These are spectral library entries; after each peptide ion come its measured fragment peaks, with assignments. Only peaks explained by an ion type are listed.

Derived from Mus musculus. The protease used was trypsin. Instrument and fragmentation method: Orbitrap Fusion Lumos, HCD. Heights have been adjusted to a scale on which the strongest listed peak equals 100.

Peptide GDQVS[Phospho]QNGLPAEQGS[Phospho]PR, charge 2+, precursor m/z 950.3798
    173.056/7 <b2>
    175.119/13 <y1>
    272.172/65 <y2>
    283.104/4 <b3-H2O>
    284.089/3 <b3-NH3>
    301.115/15 <b3>
    398.216/16 <y4-H3PO4>
    469.205/5 <b5-H3PO4>
    496.191/5 <y4>
    526.273/9 <y5-H3PO4>
    597.259/5 <b6-H3PO4>
    607.219/5 <y5-NH3>
    655.310/6 <y6-H3PO4>
    726.355/7 <y7-H3PO4>
    823.408/100 <y8-H3PO4>
    921.383/57 <y8>
    936.487/6 <y9-H3PO4>
    993.507/24 <y10-H3PO4>
    1034.461/4 <y9>
    1091.495/15 <y10>
Reliability: 0.90

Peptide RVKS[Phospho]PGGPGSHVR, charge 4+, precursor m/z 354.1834
    155.082/28 <internal PG>
    157.109/23 <y1-H2O>
    175.119/65 <y1>
    206.126/26 <y3²⁺>
    274.188/58 <y2>
    288.486/27 <y9³⁺>
    326.681/74 <y6²⁺>
    384.272/100 <b3>
    555.301/73 <y5>
    766.392/34 <y8>
Reliability: 0.99

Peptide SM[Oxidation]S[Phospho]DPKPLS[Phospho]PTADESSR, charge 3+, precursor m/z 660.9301
    171.077/37 <b2-CH4SO>
    175.119/53 <y1>
    226.155/61 <internal PK>
    235.075/57 <b2>
    419.123/32 <b4-H3PO4>
    431.699/27 <y8²⁺>
    466.210/80 <y9-H3PO4²⁺>
    478.224/36 <y4>
    571.280/28 <y11-H3PO4²⁺>
    593.253/47 <y5>
    664.293/77 <y6>
    683.852/72 <y13-H3PO4²⁺>
    732.852/34 <y13²⁺>
    765.346/55 <y7>
    862.387/64 <y8>
    931.408/29 <y9-H3PO4>
    1141.548/100 <y11-H3PO4>
Reliability: 0.90
Competing matches: S[Phospho]M[Oxidation]SDPKPLS[Phospho]PTADESSR, 0.10

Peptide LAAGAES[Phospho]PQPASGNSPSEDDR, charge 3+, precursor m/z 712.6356
    157.133/22 <a2>
    175.119/44 <y1>
    185.129/22 <b2>
    200.103/17 <internal AAG>
    259.094/17 <y4-NH3²⁺>
    290.147/28 <y2>
    313.187/14 <b4>
    359.656/18 <y6²⁺>
    616.263/15 <y12²⁺>
    621.252/18 <y5>
    718.303/100 <y6>
    805.339/25 <y7>
    807.396/38 <b9-H3PO4>
    905.384/17 <b9>
    976.394/24 <y9>
    1046.421/22 <y10-NH3>
    1063.426/47 <y10>
    1213.510/12 <y12-H2O>
    1214.498/13 <y12-NH3>
    1231.517/44 <y12>
Reliability: 0.99